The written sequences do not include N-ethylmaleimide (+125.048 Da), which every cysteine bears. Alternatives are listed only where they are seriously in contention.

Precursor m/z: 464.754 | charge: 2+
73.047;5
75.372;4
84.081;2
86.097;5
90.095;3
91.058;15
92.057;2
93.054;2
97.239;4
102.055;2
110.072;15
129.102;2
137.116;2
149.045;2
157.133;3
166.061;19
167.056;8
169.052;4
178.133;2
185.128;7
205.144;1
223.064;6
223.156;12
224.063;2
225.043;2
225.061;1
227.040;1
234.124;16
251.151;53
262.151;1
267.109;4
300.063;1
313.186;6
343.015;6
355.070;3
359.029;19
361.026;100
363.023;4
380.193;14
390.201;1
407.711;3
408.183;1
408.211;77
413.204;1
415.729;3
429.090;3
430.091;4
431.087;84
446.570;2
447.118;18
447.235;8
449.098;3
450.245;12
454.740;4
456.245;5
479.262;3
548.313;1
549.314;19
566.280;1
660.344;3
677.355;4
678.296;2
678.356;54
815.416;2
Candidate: LHEVHQR[+10.0083]
Match confidence: confident, 99%
Other candidates: none in contention
Elemental formula: C33[13C]6H63N11[15N]4O11
Monoisotopic mass: 927.4914 Da
Bond coverage: 6 of 6
Taxon: Drosophila melanogaster
Order taken from the database: none
Marked peaks:
86.097 → immonium L/I
102.055 → immonium E
110.072 → immonium H
185.128 → y1
223.156 → a2
251.151 → b2
267.109 → internal-HE
313.186 → y2
380.193 → b3
408.211 → y6 2+
450.245 → y3
456.245 → precursor-NH3 2+
479.262 → b4
549.314 → y4
660.344 → y5-H2O
678.356 → y5
815.416 → y6

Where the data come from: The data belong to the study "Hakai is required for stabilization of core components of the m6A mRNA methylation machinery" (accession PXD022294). The biological source of the sample is Drosophila melanogaster. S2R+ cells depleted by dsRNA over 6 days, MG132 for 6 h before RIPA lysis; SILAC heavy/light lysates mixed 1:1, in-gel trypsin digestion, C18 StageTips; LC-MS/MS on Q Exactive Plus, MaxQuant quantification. Recorded for this sample: strain: S2R+; material: cells; silac mix: Hakai knockdown (heavy) vs lacZ control knockdown (light), forward. Protease for the digest: trypsin. Instrument used: Q Exactive Plus. Fragmentation used: HCD.